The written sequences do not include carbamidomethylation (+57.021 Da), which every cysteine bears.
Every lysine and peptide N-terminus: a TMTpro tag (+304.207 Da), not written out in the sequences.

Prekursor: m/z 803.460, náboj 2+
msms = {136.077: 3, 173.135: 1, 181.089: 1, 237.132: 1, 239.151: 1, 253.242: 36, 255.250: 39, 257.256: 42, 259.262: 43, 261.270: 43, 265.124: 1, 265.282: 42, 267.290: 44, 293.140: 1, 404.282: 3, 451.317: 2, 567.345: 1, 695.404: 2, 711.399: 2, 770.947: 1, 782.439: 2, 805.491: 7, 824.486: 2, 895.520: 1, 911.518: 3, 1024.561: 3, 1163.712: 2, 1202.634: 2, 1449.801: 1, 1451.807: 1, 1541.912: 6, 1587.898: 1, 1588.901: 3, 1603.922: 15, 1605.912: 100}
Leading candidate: VYQSLEMK
Estimated confidence: highly likely, 90%
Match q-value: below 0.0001; Neutral mass: 1604.905 Da; Stretches of unproven order: none
Fragment matches:
| m/z | ion |
|---|---|
| 136.08 | imm Y |
| 404.28 | b1 |
| 451.32 | y1 |
| 567.35 | b2 |
| 695.40 | b3 |
| 711.40 | y3 |
| 782.44 | b4 |
| 824.49 | y4 |
| 895.52 | b5 |
| 911.52 | y5 |
| 1024.56 | b6 |
| 1202.63 | y7 |
| 1605.91 | p |

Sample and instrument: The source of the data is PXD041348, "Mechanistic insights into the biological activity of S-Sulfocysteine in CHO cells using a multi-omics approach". Sample: Cricetulus griseus. The enzyme used for digestion was trypsin. These spectra were measured on timsTOF Pro.